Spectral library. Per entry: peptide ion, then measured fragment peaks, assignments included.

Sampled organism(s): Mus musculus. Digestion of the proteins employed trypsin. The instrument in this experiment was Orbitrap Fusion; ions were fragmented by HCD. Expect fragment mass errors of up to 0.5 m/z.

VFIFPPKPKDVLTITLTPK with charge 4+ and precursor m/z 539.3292
120.22 50 imm. F
129.12 49 y_1-H2O
133.09 64
136.09 45
169.05 78
170.07 41
219.16 95 a_2
233.15 84
244.16 72 y_2
247.17 66 b_2
261.16 59
283.16 34
300.17 16
301.14 31
323.19 15
345.22 33 y_3
360.27 39 b_3
392.26 40
424.45 23
438.46 35
440.36 23 y_4-H2O
458.27 22 y_4
488.60 22
489.38 24
507.05 33
544.28 48
550.22 52
559.38 67 y_5
584.66 34
648.59 47
654.60 20 y_12-H2O++
663.49 20 y_12++
672.45 40 y_6
673.48 21 y_6 iso1
678.46 19
702.68 25
767.21 36
769.49 31
773.51 40 y_7
774.50 25 y_7 iso1
776.73 32
816.22 26
822.64 26
824.70 100 y_15++
825.59 47
875.57 26
898.31 36 y_16++
906.57 11
958.56 10
976.60 32
977.56 17
978.60 10
985.54 8 y_9
1012.55 6
1013.60 4
1022.64 6
1089.73 7
1090.64 4
1100.58 5 y_10
1123.66 9
1124.52 5
1125.62 5
1325.89 7 y_12
1404.91 4
ID confidence: 0.99